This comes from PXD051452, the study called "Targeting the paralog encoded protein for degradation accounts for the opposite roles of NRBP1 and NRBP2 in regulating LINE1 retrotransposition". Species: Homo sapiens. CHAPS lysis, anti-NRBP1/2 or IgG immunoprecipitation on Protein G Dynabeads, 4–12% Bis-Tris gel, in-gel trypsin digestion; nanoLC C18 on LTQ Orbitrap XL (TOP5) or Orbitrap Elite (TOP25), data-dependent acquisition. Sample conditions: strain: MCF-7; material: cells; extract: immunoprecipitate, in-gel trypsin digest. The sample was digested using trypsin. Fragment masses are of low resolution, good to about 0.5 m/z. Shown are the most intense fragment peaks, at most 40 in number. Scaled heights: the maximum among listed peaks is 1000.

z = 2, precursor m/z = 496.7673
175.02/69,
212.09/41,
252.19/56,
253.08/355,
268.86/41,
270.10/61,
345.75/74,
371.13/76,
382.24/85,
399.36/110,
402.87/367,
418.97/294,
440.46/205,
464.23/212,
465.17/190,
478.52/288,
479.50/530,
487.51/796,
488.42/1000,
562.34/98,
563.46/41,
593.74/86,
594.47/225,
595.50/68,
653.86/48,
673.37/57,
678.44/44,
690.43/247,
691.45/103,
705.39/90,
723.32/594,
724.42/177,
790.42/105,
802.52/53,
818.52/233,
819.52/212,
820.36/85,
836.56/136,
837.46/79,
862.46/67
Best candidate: LREYQQR
How sure: good, 90%
Other contenders: IREYQQR, speculative, 5%
The sequence fits with Ile and with Leu.
Cleavages seen: 6 of 6
Matched peaks (first sequence): {"y4": 594.47, "y5 +E": 723.32, "y6^2+ +R": 440.46, "b3 +LRE": 399.36, "b4 +Y": 562.34, "b5 +Q": 690.43, "b5^2+": 345.75, "b6 +Q": 818.52, "y5-H2O": 705.39, "y6-NH3": 862.46, "b2-H2O": 252.19, "b3-NH3": 382.24, "b5-NH3": 673.37, "precursor-H2O^2+": 487.51, "b4 isotope": 563.46, "y4 isotope": 595.50, "b5 isotope": 691.45, "y5 isotope": 724.42}